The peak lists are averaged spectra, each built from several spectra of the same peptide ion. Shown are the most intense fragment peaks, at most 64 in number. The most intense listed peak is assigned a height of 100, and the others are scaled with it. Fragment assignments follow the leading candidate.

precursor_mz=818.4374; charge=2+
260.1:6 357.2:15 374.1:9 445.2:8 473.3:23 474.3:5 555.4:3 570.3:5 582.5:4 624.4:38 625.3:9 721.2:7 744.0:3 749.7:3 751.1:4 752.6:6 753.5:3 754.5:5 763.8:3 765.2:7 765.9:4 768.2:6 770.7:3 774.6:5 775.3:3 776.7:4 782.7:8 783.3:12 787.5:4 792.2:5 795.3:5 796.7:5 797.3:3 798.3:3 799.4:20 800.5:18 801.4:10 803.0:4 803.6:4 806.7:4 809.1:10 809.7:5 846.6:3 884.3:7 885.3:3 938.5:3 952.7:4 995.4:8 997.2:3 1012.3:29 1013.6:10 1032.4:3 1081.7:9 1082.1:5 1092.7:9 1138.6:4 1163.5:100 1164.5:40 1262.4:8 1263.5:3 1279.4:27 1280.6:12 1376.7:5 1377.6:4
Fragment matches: 357.2: y3, 624.4: y6, 938.5: y8, 1163.5: y10, 374.1: b3, 473.3: b4, 570.3: b5, 884.3: b7, 1012.3: b8, 1279.4: b11, 995.4: b8-NH3, 445.2: a4, 1262.4: y11 or b11-NH3, 809.1: precursor-H2O++, 474.3: b4 M+1, 625.3: y6 M+1, 885.3: b7 M+1, 1164.5: y10 M+1, 1280.6: b11 M+1
Peptide matches:
1) VC[+57.0215]NVPQWQPGLPLK (secure)
Calculated monoisotopic mass: 1634.8603 Da; Cleavages seen: 7 of 13; Organism: Schizosaccharomyces pombe

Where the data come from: Organism(s): Schizosaccharomyces pombe. Acquired with CID fragmentation. Expect fragment mass errors of up to 0.5 m/z.